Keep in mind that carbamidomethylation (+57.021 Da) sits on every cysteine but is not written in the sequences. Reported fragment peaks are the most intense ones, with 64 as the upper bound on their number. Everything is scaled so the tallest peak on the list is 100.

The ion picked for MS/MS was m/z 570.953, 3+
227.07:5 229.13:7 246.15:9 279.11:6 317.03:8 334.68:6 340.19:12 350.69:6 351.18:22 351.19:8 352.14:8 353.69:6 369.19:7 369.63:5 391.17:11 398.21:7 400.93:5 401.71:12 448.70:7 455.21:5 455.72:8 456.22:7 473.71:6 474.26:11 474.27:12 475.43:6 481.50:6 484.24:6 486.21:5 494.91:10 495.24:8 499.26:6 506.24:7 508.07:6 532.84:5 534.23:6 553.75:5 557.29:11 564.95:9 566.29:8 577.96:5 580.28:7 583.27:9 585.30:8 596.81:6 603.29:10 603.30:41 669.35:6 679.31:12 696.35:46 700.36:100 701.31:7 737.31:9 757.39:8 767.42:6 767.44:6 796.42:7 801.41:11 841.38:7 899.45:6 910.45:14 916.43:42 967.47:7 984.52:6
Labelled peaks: 246.15 [y2 +AR], 474.27 [y4 +DL], 603.30 [y5 +E], 700.36 [y6 +P], 350.69 [y6++], 801.41 [y7 +T], 916.43 [y8 +D], 696.35 [b6], 398.21 [b7++ +V], 910.45 [b8 +D], 455.72 [b8++], 506.24 [b9++ +T], 229.13 [y2-NH3], 585.30 [y5-H2O], 499.26 [y9-H2O++], 679.31 [b6-NH3], 564.95 [precursor-H2O+++], 455.21 [internal PEDL], 486.21 [internal HYNA], 583.27 [internal PHYNA]
Peptide: LPHYNAVDTPEDLAR - 0.99
Mods: none
Chemical formula: C75H115N21O25
Calculated mass: 1709.8373 Da
Explained intensity: 53%
Backbone bonds with an ion: 7 of 14
Protein: Zinc metalloprotease (CCNA_01955, A0A0H3C7U4)
Protein positions: 240-254
Taxon: Caulobacter vibrioides
Neutral mass: 1709.837 Da

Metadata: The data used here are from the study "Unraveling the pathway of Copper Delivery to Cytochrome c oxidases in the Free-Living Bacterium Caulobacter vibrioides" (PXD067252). The sample was taken from Caulobacter vibrioides NA1000. Conditions of this sample: strain: NA1000; material: whole cells. Cleavage enzyme: trypsin. MS instrument: timsTOF Pro.